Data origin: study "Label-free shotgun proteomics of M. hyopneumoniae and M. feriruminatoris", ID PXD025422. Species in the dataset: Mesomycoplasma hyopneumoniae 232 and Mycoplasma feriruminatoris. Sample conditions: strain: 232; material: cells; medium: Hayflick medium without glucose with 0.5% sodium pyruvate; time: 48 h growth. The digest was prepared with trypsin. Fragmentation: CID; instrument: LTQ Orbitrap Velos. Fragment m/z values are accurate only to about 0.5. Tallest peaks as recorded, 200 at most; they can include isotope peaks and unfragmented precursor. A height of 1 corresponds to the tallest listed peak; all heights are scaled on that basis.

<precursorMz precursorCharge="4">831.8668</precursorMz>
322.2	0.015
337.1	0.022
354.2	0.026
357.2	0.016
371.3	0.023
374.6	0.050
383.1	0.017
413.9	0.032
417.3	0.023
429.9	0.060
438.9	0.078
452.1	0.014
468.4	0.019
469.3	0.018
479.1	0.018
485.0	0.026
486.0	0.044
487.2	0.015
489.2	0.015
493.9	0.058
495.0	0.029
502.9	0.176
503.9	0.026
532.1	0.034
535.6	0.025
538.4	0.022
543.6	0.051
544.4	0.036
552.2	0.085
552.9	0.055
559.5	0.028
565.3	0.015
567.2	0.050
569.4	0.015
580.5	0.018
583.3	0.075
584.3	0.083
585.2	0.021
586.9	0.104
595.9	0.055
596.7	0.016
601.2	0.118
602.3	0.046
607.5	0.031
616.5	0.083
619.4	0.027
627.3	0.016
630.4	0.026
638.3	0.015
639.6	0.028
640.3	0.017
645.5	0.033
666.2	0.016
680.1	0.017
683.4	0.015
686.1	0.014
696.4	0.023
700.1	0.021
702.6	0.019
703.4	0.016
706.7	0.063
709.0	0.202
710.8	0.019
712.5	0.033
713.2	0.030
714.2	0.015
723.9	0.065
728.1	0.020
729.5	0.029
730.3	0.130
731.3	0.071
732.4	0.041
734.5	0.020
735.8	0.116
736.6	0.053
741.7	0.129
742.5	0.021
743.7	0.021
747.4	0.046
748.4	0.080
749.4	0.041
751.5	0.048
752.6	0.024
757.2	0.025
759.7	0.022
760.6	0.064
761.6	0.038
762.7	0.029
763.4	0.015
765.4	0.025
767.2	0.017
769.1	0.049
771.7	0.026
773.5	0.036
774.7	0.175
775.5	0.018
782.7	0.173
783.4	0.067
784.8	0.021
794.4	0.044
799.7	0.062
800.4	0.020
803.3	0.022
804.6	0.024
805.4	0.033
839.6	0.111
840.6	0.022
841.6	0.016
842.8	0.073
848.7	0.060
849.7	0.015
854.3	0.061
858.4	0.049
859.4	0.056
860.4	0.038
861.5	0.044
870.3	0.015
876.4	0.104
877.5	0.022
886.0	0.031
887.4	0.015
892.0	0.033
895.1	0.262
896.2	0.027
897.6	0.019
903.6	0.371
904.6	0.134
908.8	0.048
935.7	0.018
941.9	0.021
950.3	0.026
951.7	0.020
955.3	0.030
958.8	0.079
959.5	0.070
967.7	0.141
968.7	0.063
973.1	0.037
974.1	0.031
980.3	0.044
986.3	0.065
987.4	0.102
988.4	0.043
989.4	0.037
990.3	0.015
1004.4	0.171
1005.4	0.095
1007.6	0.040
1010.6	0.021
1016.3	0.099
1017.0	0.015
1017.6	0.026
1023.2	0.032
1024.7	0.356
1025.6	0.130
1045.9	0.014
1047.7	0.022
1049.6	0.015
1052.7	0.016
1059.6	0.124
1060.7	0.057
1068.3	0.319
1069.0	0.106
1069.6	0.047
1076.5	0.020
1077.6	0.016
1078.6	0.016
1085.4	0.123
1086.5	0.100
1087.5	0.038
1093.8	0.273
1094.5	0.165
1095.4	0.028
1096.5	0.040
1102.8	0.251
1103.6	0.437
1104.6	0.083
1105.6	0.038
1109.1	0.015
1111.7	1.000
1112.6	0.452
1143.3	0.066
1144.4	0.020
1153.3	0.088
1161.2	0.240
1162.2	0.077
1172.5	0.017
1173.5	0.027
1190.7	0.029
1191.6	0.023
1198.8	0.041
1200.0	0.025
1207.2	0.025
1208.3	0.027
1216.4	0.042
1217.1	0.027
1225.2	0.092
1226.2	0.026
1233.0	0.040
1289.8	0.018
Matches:
- QNQDDFQQVSSNQQNFGQNQQNQSGYHR (confident, 99%)
PTMs: none | Calculated mass: 3323.4325 Da | Mass error: +1.7 ppm | Bonds covered: 15 of 27 | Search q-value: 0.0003 | Protein: Small ribosomal subunit protein bS6 (rpsF, Q600Z6) | Organism: Mesomycoplasma hyopneumoniae | Measured neutral mass: 3323.438 Da | Residues whose order the peaks leave open: Q1-D5, G17-Q18, N19-N22, Q23-S24, G25-R28
Assignments:
b8^2: 502.9
y4: 532.1
b5: 601.2
y10^2: 616.5
y12^2: 709.0
b6-H2O or y6-NH3: 730.3
y19^3: 741.7
y6: 747.4
b6: 748.4
b6 isotope: 749.4
y20^3: 774.7
y13^2: 782.7
y14^2: 839.6
b7: 876.4
b7 isotope: 877.5
y15^2: 903.6
y16^2: 967.7
b8-NH3: 987.4
b8-NH3 isotope: 988.4
b8: 1004.4
b8 isotope: 1005.4
y17^2: 1024.7
y18^2: 1068.3
b9-H2O: 1085.4
b9-H2O isotope: 1086.5
b9: 1103.6
y19^2: 1111.7
y20^2: 1161.2
y21^2: 1225.2